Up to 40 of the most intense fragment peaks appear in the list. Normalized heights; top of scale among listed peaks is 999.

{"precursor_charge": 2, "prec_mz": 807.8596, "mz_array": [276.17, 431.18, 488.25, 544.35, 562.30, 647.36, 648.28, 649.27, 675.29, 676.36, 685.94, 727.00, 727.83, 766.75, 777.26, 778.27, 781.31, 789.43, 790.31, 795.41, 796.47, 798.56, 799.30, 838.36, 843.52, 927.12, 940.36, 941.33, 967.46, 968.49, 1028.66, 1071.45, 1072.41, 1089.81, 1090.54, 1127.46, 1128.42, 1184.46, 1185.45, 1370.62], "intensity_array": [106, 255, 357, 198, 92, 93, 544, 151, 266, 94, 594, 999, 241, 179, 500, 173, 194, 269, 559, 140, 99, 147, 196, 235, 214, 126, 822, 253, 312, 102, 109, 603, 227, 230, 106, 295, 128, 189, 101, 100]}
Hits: {"IMWLMYEC[+57.0215]PDTR": "99%"}
Formula: C71H107N17O20S3 | Calculated monoisotopic mass: 1613.7040 Da | Precursor mass error: +0.4 ppm | Cleavages seen: 8 of 11 | Order taken from the database: I1-M2, P9-D10, T11-R12
Assigned peaks:
940.36	y7
1071.45	y8
685.94	y10(2+)
648.28	y5
777.26	y6
488.25	y4
967.46	b7
1127.46	b8
675.29	b5
431.18	b3
941.33	y7 13C
838.36	b6
1072.41	y8 13C
544.35	b4
1184.46	y9
778.27	y6 13C
649.27	y5 13C
1128.42	b8 13C
276.17	y2
968.49	b7 13C
1185.45	y9 13C
1370.62	y10
676.36	b5 13C
647.36	a5

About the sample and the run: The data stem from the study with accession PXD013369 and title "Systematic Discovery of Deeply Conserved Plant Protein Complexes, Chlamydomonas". The sample was prepared from Chlamydomonas reinhardtii. Conditions of this sample: run type: fraction series; strain: UTEX 2337 (cell wall-less); material: whole cells; extract: nuclear extract (CelLytic PN kit); method: size exclusion fractionation (BioSep-SEC-s4000), Orbitrap Fusion; fraction: 14. The digestion used trypsin. Fragment m/z values are accurate only to about 0.5.